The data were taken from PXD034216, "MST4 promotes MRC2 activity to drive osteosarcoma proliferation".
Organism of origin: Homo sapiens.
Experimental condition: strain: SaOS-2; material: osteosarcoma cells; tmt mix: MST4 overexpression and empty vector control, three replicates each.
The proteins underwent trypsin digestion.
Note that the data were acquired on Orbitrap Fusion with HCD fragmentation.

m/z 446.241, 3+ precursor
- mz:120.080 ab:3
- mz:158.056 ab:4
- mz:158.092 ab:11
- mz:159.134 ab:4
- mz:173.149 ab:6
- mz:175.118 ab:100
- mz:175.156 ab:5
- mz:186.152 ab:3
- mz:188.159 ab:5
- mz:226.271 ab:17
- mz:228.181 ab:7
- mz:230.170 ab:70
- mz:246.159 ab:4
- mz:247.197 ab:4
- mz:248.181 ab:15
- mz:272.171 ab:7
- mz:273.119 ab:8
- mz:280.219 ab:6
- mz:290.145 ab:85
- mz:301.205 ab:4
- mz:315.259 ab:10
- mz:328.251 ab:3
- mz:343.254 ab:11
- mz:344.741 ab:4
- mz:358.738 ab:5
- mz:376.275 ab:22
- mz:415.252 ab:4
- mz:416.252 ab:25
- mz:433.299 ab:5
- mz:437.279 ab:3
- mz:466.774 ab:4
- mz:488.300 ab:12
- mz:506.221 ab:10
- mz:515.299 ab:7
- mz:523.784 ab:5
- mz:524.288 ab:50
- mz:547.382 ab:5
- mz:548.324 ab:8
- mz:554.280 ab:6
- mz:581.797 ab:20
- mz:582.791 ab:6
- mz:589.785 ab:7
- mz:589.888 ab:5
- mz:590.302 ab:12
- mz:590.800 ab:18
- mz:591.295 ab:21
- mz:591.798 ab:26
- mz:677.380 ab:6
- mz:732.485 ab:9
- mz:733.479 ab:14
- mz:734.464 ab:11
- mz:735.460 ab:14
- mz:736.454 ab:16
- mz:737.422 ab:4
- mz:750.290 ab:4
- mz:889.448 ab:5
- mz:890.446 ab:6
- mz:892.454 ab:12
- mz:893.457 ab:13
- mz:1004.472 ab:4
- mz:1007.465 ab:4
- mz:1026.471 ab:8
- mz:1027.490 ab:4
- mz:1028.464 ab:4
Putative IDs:
1. (tmt)-K(tmt)EDTDDR (confidence 0.99)
Elemental formula: C49[13C]8H95N13[15N]2O21 | Monoisotopic mass: 1335.7036 Da | Matched intensity: 48% | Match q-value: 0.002 | Source protein: Histone-lysine N-methyltransferase SETDB1 (SETDB1, Q15047) | Residues whose order the peaks leave open: none
Peak assignments:
- mz:120.080 ab:3 unassigned
- mz:158.056 ab:4 unassigned
- mz:158.092 ab:11 y1-NH3
- mz:159.134 ab:4 unassigned
- mz:173.149 ab:6 unassigned
- mz:175.118 ab:100 y1
- mz:175.156 ab:5 unassigned
- mz:186.152 ab:3 unassigned
- mz:188.159 ab:5 unassigned
- mz:226.271 ab:17 unassigned
- mz:228.181 ab:7 unassigned
- mz:230.170 ab:70 whole tag
- mz:246.159 ab:4 unassigned
- mz:247.197 ab:4 unassigned
- mz:248.181 ab:15 unassigned
- mz:272.171 ab:7 unassigned
- mz:273.119 ab:8 y2-NH3
- mz:280.219 ab:6 unassigned
- mz:290.145 ab:85 y2
- mz:301.205 ab:4 unassigned
- mz:315.259 ab:10 unassigned
- mz:328.251 ab:3 unassigned
- mz:343.254 ab:11 unassigned
- mz:344.741 ab:4 unassigned
- mz:358.738 ab:5 b2^2
- mz:376.275 ab:22 unassigned
- mz:415.252 ab:4 unassigned
- mz:416.252 ab:25 b3^2
- mz:433.299 ab:5 unassigned
- mz:437.279 ab:3 unassigned
- mz:466.774 ab:4 b4^2
- mz:488.300 ab:12 unassigned
- mz:506.221 ab:10 y4
- mz:515.299 ab:7 unassigned
- mz:523.784 ab:5 unassigned
- mz:524.288 ab:50 b5^2
- mz:547.382 ab:5 unassigned
- mz:548.324 ab:8 unassigned
- mz:554.280 ab:6 unassigned
- mz:581.797 ab:20 b6^2
- mz:582.791 ab:6 unassigned
- mz:589.785 ab:7 unassigned
- mz:589.888 ab:5 unassigned
- mz:590.302 ab:12 unassigned
- mz:590.800 ab:18 unassigned
- mz:591.295 ab:21 unassigned
- mz:591.798 ab:26 unassigned
- mz:677.380 ab:6 unassigned
- mz:732.485 ab:9 unassigned
- mz:733.479 ab:14 unassigned
- mz:734.464 ab:11 unassigned
- mz:735.460 ab:14 unassigned
- mz:736.454 ab:16 unassigned
- mz:737.422 ab:4 unassigned
- mz:750.290 ab:4 y6
- mz:889.448 ab:5 unassigned
- mz:890.446 ab:6 unassigned
- mz:892.454 ab:12 unassigned
- mz:893.457 ab:13 unassigned
- mz:1004.472 ab:4 unassigned
- mz:1007.465 ab:4 unassigned
- mz:1026.471 ab:8 unassigned
- mz:1027.490 ab:4 unassigned
- mz:1028.464 ab:4 unassigned